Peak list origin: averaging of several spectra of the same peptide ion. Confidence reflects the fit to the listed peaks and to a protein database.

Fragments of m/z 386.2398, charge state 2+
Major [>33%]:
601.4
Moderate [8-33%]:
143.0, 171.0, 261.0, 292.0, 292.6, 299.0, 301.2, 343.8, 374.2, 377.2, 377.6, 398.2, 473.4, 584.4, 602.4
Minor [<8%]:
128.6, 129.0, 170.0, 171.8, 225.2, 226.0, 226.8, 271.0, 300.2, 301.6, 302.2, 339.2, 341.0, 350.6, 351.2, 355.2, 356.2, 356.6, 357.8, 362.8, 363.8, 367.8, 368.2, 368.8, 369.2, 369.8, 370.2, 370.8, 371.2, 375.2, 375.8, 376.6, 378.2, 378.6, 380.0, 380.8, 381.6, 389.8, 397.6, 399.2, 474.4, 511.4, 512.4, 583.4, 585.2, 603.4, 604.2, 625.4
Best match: AVQVLNK
How sure: very high, 99%
Mods: none | Molecular formula: C34H62N10O10 | Calculated mass: 770.4650 Da | Explained intensity: 59% | Order taken from the database: A1-V2
Peak annotations: 143.0 a2, 171.0 b2, 261.0 y2, 299.0 b3, 301.2 y5++, 374.2 y3, 375.2 y3 iso1, 377.2 p-H2O++, 398.2 b4, 399.2 b4 iso1, 473.4 y4, 474.4 y4 iso1, 511.4 b5, 584.4 y5-NH3, 601.4 y5, 602.4 y5 iso1, 625.4 b6

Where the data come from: The material is from Danio rerio. Precursor fragmentation: CID. MS2 resolution: low (0.5 m/z tolerance).